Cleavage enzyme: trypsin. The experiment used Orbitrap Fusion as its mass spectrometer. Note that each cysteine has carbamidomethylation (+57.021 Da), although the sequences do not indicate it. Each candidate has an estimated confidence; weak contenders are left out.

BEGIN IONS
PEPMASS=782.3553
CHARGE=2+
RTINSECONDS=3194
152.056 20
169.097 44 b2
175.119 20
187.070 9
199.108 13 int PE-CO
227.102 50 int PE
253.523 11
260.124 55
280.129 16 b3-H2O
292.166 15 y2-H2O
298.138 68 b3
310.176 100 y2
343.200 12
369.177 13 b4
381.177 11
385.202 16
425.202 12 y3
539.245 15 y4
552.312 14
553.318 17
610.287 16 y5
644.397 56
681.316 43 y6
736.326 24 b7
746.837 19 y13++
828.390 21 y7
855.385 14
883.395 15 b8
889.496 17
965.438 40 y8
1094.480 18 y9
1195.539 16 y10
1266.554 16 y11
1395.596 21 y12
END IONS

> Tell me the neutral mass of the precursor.
1562.696 Da = 2 × (m/z − 1.00728).

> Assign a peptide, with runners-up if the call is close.
APEATEHFAANDYK - 99%